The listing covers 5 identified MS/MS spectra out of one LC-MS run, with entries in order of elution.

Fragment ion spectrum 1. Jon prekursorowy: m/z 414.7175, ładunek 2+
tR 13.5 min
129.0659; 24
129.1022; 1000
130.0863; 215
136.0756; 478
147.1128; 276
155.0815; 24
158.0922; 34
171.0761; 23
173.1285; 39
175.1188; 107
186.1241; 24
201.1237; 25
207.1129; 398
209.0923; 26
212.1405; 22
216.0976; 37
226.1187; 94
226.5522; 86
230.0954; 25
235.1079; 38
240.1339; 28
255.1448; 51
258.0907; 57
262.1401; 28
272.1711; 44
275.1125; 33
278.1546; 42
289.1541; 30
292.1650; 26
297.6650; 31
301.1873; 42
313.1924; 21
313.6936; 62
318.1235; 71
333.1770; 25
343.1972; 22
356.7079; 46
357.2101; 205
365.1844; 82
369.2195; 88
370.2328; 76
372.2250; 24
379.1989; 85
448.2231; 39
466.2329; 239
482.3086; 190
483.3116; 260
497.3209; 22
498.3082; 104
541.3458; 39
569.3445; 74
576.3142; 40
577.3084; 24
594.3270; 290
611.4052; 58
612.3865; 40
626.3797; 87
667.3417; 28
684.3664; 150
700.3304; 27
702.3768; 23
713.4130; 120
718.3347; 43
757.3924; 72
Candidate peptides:
1) AYKTSMK (confidence 99%)
Protein: Small ribosomal subunit protein bS20 (rpsT, H9UAG1); Position in protein: 23-29; Species: Fervidobacterium pennivorans; Residues whose order the peaks leave open: none
Annotated peaks:
129.0659; 24 "none"
129.1022; 1000 "y1-H2O"
130.0863; 215 "y1-NH3"
136.0756; 478 "Imm-Y"
147.1128; 276 "y1"
155.0815; 24 "none"
158.0922; 34 "none"
171.0761; 23 "none"
173.1285; 39 "none"
175.1188; 107 "none"
186.1241; 24 "none"
201.1237; 25 "none"
207.1129; 398 "a2"
209.0923; 26 "none"
212.1405; 22 "none"
216.0976; 37 "none"
226.1187; 94 "none"
226.5522; 86 "none"
230.0954; 25 "none"
235.1079; 38 "b2"
240.1339; 28 "none"
255.1448; 51 "none"
258.0907; 57 "none"
262.1401; 28 "none"
272.1711; 44 "none"
275.1125; 33 "none"
278.1546; 42 "y2"
289.1541; 30 "y5-NH3^2"
292.1650; 26 "none"
297.6650; 31 "y5^2"
301.1873; 42 "none"
313.1924; 21 "none"
313.6936; 62 "none"
318.1235; 71 "none"
333.1770; 25 "none"
343.1972; 22 "none"
356.7079; 46 "none"
357.2101; 205 "none"
365.1844; 82 "y3"
369.2195; 88 "none"
370.2328; 76 "none"
372.2250; 24 "none"
379.1989; 85 "y6^2"
448.2231; 39 "y4-H2O"
466.2329; 239 "y4"
482.3086; 190 "none"
483.3116; 260 "none"
497.3209; 22 "none"
498.3082; 104 "none"
541.3458; 39 "none"
569.3445; 74 "none"
576.3142; 40 "y5-H2O"
577.3084; 24 "none"
594.3270; 290 "y5"
611.4052; 58 "none"
612.3865; 40 "none"
626.3797; 87 "none"
667.3417; 28 "none"
684.3664; 150 "none"
700.3304; 27 "none"
702.3768; 23 "none"
713.4130; 120 "none"
718.3347; 43 "none"
757.3924; 72 "y6"

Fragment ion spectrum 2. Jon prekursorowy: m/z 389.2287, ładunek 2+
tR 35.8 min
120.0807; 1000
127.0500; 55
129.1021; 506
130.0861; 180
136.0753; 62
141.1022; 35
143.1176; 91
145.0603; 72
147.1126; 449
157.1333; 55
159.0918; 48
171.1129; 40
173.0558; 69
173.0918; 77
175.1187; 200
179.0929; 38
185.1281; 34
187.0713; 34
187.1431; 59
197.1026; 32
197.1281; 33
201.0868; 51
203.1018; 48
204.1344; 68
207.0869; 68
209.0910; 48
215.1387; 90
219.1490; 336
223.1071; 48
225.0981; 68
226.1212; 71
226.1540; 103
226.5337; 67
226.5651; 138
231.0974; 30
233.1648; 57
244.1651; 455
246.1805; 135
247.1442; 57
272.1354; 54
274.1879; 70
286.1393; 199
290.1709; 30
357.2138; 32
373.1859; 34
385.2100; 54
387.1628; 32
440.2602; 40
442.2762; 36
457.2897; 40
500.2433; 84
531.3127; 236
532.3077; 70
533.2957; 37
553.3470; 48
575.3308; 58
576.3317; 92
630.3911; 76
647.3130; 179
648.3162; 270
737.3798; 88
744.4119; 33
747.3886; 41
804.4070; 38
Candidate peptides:
1) FVADVVK (confidence 90%)
Protein: Exodeoxyribonuclease 7 large subunit (Ferpe_1832, H9UEE0); Position in protein: 40-46; Species: Fervidobacterium pennivorans; Residues whose order the peaks leave open: F1-V2, A3-V5
Annotated peaks:
120.0807; 1000 "Imm-F"
127.0500; 55 "none"
129.1021; 506 "y1-H2O"
130.0861; 180 "y1-NH3"
136.0753; 62 "none"
141.1022; 35 "none"
143.1176; 91 "none"
145.0603; 72 "none"
147.1126; 449 "y1"
157.1333; 55 "none"
159.0918; 48 "none"
171.1129; 40 "none"
173.0558; 69 "none"
173.0918; 77 "none"
175.1187; 200 "none"
179.0929; 38 "none"
185.1281; 34 "none"
187.0713; 34 "none"
187.1431; 59 "none"
197.1026; 32 "none"
197.1281; 33 "none"
201.0868; 51 "none"
203.1018; 48 "none"
204.1344; 68 "none"
207.0869; 68 "none"
209.0910; 48 "none"
215.1387; 90 "none"
219.1490; 336 "a2"
223.1071; 48 "none"
225.0981; 68 "none"
226.1212; 71 "none"
226.1540; 103 "none"
226.5337; 67 "none"
226.5651; 138 "none"
231.0974; 30 "none"
233.1648; 57 "none"
244.1651; 455 "none"
246.1805; 135 "y2"
247.1442; 57 "b2"
272.1354; 54 "none"
274.1879; 70 "none"
286.1393; 199 "int VAD"
290.1709; 30 "none"
357.2138; 32 "none"
373.1859; 34 "none"
385.2100; 54 "int VADV"
387.1628; 32 "none"
440.2602; 40 "none"
442.2762; 36 "none"
457.2897; 40 "none"
500.2433; 84 "none"
531.3127; 236 "y5"
532.3077; 70 "none"
533.2957; 37 "none"
553.3470; 48 "none"
575.3308; 58 "none"
576.3317; 92 "none"
630.3911; 76 "none"
647.3130; 179 "none"
648.3162; 270 "none"
737.3798; 88 "none"
744.4119; 33 "none"
747.3886; 41 "none"
804.4070; 38 "none"

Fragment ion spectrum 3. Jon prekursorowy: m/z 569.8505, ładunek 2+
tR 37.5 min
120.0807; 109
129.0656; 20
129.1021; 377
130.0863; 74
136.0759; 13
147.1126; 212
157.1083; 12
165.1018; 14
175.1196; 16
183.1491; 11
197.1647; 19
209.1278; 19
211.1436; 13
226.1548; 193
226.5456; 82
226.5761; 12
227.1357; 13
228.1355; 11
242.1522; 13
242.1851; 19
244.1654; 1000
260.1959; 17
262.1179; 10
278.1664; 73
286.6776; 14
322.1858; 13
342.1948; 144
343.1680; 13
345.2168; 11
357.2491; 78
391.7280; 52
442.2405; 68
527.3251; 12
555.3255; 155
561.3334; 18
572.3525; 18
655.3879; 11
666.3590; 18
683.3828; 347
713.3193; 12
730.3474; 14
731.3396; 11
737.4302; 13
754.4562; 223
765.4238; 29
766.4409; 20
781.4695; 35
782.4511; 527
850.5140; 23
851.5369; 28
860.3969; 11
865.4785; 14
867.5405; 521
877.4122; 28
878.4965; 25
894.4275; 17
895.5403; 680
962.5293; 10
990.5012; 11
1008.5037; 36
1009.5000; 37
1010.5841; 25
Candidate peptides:
1) RGEVIQVLPK (confidence 99%)
Protein: Large ribosomal subunit protein uL24 (rplX, H9UD86); Position in protein: 22-31; Species: Fervidobacterium pennivorans; Residues whose order the peaks leave open: R1-E3
Annotated peaks:
120.0807; 109 "none"
129.0656; 20 "none"
129.1021; 377 "y1-H2O"
130.0863; 74 "y1-NH3"
136.0759; 13 "none"
147.1126; 212 "y1"
157.1083; 12 "none"
165.1018; 14 "none"
175.1196; 16 "none"
183.1491; 11 "int LP-CO"
197.1647; 19 "none"
209.1278; 19 "none"
211.1436; 13 "int LP"
226.1548; 193 "y2-H2O"
226.5456; 82 "none"
226.5761; 12 "none"
227.1357; 13 "y2-NH3"
228.1355; 11 "int QV"
242.1522; 13 "none"
242.1851; 19 "none"
244.1654; 1000 "y2"
260.1959; 17 "none"
262.1179; 10 "none"
278.1664; 73 "b5^2"
286.6776; 14 "none"
322.1858; 13 "none"
342.1948; 144 "b6^2"
343.1680; 13 "b3"
345.2168; 11 "none"
357.2491; 78 "y3"
391.7280; 52 "b7^2"
442.2405; 68 "b4"
527.3251; 12 "none"
555.3255; 155 "b5"
561.3334; 18 "precursor-NH3^2"
572.3525; 18 "none"
655.3879; 11 "a6"
666.3590; 18 "b6-NH3"
683.3828; 347 "b6"
713.3193; 12 "none"
730.3474; 14 "none"
731.3396; 11 "none"
737.4302; 13 "none"
754.4562; 223 "a7"
765.4238; 29 "b7-NH3"
766.4409; 20 "none"
781.4695; 35 "none"
782.4511; 527 "b7"
850.5140; 23 "none"
851.5369; 28 "none"
860.3969; 11 "none"
865.4785; 14 "none"
867.5405; 521 "a8"
877.4122; 28 "none"
878.4965; 25 "none"
894.4275; 17 "none"
895.5403; 680 "b8"
962.5293; 10 "none"
990.5012; 11 "none"
1008.5037; 36 "none"
1009.5000; 37 "none"
1010.5841; 25 "none"

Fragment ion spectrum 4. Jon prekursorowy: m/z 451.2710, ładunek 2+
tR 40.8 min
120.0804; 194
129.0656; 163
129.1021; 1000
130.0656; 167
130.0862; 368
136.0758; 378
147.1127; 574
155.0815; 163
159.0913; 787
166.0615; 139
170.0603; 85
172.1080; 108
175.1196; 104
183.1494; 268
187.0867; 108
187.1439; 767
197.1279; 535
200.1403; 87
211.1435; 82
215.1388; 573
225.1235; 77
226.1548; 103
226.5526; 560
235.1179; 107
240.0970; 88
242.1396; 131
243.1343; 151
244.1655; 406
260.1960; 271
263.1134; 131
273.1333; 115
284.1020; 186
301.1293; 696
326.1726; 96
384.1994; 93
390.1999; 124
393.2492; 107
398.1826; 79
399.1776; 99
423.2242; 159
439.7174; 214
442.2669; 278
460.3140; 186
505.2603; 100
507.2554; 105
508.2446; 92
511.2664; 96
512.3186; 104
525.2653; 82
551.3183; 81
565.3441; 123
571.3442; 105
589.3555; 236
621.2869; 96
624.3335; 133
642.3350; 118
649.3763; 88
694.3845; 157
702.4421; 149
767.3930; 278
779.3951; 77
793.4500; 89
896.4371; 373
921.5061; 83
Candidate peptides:
1) QALETVLK (confidence 99%)
Protein: tRNA dimethylallyltransferase (miaA, H9UBJ9); Position in protein: 285-292; Species: Fervidobacterium pennivorans; Residues whose order the peaks leave open: Q1-A2, T5-V6
Annotated peaks:
120.0804; 194 "none"
129.0656; 163 "none"
129.1021; 1000 "y1-H2O"
130.0656; 167 "none"
130.0862; 368 "y1-NH3"
136.0758; 378 "none"
147.1127; 574 "y1"
155.0815; 163 "none"
159.0913; 787 "none"
166.0615; 139 "none"
170.0603; 85 "none"
172.1080; 108 "a2"
175.1196; 104 "none"
183.1494; 268 "none"
187.0867; 108 "none"
187.1439; 767 "none"
197.1279; 535 "none"
200.1403; 87 "none"
211.1435; 82 "none"
215.1388; 573 "none"
225.1235; 77 "none"
226.1548; 103 "none"
226.5526; 560 "none"
235.1179; 107 "none"
240.0970; 88 "none"
242.1396; 131 "none"
243.1343; 151 "none"
244.1655; 406 "none"
260.1960; 271 "y2"
263.1134; 131 "none"
273.1333; 115 "none"
284.1020; 186 "none"
301.1293; 696 "none"
326.1726; 96 "none"
384.1994; 93 "none"
390.1999; 124 "none"
393.2492; 107 "none"
398.1826; 79 "none"
399.1776; 99 "none"
423.2242; 159 "none"
439.7174; 214 "none"
442.2669; 278 "precursor-H2O^2"
460.3140; 186 "y4"
505.2603; 100 "none"
507.2554; 105 "none"
508.2446; 92 "none"
511.2664; 96 "none"
512.3186; 104 "none"
525.2653; 82 "b5-H2O"
551.3183; 81 "none"
565.3441; 123 "none"
571.3442; 105 "y5-H2O"
589.3555; 236 "y5"
621.2869; 96 "none"
624.3335; 133 "b6-H2O"
642.3350; 118 "b6"
649.3763; 88 "none"
694.3845; 157 "none"
702.4421; 149 "y6"
767.3930; 278 "none"
779.3951; 77 "none"
793.4500; 89 "none"
896.4371; 373 "none"
921.5061; 83 "none"

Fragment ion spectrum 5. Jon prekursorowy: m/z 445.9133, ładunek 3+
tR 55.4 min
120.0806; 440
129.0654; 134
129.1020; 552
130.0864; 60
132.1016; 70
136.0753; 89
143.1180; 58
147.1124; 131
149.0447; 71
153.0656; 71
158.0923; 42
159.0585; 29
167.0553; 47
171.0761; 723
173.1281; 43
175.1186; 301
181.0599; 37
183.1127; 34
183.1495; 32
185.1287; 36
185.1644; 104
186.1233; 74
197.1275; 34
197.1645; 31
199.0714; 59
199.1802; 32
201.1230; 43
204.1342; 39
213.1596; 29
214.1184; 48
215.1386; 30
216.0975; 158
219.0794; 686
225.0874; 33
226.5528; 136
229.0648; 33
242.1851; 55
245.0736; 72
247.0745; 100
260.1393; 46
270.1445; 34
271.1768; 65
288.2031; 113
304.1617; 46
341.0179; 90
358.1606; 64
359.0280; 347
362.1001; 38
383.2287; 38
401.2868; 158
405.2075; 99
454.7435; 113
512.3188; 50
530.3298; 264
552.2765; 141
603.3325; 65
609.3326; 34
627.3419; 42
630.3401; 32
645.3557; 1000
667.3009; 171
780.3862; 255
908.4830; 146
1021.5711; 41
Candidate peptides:
1) TNVIKLDFTER (confidence 99%)
Protein: Type-2 restriction enzyme (Ferpe_1710, H9UE23); Position in protein: 109-119; Species: Fervidobacterium pennivorans; Residues whose order the peaks leave open: T1-N2
Annotated peaks:
120.0806; 440 "Imm-F"
129.0654; 134 "none"
129.1020; 552 "none"
130.0864; 60 "none"
132.1016; 70 "none"
136.0753; 89 "none"
143.1180; 58 "none"
147.1124; 131 "none"
149.0447; 71 "none"
153.0656; 71 "none"
158.0923; 42 "y1-NH3"
159.0585; 29 "none"
167.0553; 47 "none"
171.0761; 723 "none"
173.1281; 43 "none"
175.1186; 301 "y1"
181.0599; 37 "none"
183.1127; 34 "none"
183.1495; 32 "none"
185.1287; 36 "none"
185.1644; 104 "none"
186.1233; 74 "none"
197.1275; 34 "none"
197.1645; 31 "none"
199.0714; 59 "b2-NH3"
199.1802; 32 "none"
201.1230; 43 "none"
204.1342; 39 "none"
213.1596; 29 "none"
214.1184; 48 "none"
215.1386; 30 "none"
216.0975; 158 "b2"
219.0794; 686 "none"
225.0874; 33 "none"
226.5528; 136 "none"
229.0648; 33 "none"
242.1851; 55 "none"
245.0736; 72 "none"
247.0745; 100 "none"
260.1393; 46 "none"
270.1445; 34 "none"
271.1768; 65 "none"
288.2031; 113 "none"
304.1617; 46 "y2"
341.0179; 90 "none"
358.1606; 64 "none"
359.0280; 347 "none"
362.1001; 38 "none"
383.2287; 38 "none"
401.2868; 158 "none"
405.2075; 99 "y3"
454.7435; 113 "y7^2"
512.3188; 50 "none"
530.3298; 264 "none"
552.2765; 141 "y4"
603.3325; 65 "none"
609.3326; 34 "y10-NH3^2"
627.3419; 42 "none"
630.3401; 32 "none"
645.3557; 1000 "none"
667.3009; 171 "y5"
780.3862; 255 "y6"
908.4830; 146 "y7"
1021.5711; 41 "y8"

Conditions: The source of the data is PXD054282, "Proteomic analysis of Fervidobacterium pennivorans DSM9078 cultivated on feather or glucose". The biological material was derived from Fervidobacterium pennivorans DSM 9078. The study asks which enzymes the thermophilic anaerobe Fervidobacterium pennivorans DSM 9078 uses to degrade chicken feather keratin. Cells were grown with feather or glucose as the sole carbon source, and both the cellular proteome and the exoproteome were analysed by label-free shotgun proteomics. The proteins had been digested by trypsin. MS used: Orbitrap Exploris 480.